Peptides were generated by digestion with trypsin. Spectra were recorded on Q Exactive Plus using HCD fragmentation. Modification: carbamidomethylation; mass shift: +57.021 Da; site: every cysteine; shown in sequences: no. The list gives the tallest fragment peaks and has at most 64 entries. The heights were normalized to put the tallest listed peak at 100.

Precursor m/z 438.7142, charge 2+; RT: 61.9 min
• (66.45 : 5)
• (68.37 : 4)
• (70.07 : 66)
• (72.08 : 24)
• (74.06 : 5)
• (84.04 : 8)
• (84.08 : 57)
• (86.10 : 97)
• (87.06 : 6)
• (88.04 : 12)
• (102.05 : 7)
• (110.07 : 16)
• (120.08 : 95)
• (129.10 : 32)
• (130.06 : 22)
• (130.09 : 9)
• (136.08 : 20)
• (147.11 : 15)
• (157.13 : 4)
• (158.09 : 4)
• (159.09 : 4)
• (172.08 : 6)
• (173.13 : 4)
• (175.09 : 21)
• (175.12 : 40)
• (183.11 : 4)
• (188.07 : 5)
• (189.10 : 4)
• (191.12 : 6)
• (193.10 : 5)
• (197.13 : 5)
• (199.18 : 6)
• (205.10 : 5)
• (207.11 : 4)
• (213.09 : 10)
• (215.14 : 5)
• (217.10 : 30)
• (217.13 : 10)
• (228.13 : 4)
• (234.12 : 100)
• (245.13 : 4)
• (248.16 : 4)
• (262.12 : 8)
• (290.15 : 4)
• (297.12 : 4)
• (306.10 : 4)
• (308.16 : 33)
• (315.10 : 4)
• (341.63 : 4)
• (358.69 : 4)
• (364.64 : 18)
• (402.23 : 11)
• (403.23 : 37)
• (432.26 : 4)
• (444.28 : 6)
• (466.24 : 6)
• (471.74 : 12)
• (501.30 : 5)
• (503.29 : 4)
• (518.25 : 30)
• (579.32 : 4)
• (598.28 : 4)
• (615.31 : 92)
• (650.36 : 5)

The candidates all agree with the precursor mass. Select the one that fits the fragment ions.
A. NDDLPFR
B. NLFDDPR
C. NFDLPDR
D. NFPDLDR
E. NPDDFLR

Option D: NFPDLDR.

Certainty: 0.99
Fragment annotation: 70.07 [Imm-P] | 86.10 [Imm-L/I] | 87.06 [a1] | 88.04 [Imm-D] | 120.08 [Imm-F] | 158.09 [y1-NH3] | 175.12 [y1] | 213.09 [int. PD] | 217.13 [int. FP-CO] | 234.12 [a2] | 245.13 [int. FP] | 262.12 [b2] | 290.15 [y2] | 308.16 [y5^2] | 403.23 [y3] | 518.25 [y4] | 598.28 [y5-NH3] | 615.31 [y5]